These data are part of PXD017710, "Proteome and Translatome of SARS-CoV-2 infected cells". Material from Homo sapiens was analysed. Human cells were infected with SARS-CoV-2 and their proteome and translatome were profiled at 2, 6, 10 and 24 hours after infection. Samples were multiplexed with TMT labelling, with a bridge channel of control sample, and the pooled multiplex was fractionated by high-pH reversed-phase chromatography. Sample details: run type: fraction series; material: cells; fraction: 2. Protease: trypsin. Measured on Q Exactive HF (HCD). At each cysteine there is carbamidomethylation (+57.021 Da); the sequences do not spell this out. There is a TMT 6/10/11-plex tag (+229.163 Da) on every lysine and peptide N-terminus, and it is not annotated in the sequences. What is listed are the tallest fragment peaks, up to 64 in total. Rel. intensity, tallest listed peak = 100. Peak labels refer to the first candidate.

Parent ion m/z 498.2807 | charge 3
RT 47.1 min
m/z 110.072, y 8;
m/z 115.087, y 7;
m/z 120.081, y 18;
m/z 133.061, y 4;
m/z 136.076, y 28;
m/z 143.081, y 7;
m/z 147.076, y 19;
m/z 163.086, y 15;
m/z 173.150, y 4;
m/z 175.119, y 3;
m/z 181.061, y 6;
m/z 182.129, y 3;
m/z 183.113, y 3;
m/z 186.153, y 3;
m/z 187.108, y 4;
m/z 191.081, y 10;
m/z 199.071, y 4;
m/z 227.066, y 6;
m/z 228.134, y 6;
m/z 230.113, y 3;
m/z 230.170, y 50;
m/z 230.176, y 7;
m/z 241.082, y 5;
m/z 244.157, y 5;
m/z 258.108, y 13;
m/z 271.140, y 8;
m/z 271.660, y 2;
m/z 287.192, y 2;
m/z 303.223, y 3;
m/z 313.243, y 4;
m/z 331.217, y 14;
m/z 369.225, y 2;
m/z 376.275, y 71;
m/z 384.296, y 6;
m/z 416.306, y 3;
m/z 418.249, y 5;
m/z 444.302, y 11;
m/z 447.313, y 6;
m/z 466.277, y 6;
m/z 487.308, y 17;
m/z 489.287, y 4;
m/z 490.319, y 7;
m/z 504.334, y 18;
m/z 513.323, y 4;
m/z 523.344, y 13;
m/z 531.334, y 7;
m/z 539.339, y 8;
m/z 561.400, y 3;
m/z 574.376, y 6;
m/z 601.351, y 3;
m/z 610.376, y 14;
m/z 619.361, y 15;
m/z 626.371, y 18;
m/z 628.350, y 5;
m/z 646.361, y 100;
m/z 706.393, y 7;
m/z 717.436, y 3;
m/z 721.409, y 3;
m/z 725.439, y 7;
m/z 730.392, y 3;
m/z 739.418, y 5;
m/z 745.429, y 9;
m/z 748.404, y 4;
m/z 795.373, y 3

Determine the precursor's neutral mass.
1491.820 Da, obtained as 3 × (m/z − 1.00728).

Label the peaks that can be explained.
230.170,cleaved tag
244.157,y2-NH3²⁺
303.223,a1
331.217,b1
376.275,y1
416.306,a2
444.302,b2
487.308,y2-NH3
504.334,y2
513.323,b3-H2O
531.334,b3
601.351,y3-H2O
619.361,y3
628.350,b4-H2O
646.361,b4
717.436,a5
730.392,y4-H2O
745.429,b5
748.404,y4

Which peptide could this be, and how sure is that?
TLSDVEDQK
Assignment confidence: 99%

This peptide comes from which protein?
E3 ubiquitin-protein ligase UBR4 (UBR4, Q5T4S7), residues 166 to 174.

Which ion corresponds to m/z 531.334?
Ion: b3. m/z: 531.334. Corresponds to the first 3 residues (TLS), charge 1+.

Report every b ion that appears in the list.
b1, b2, b3, b4 and b5.

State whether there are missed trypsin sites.
None were missed.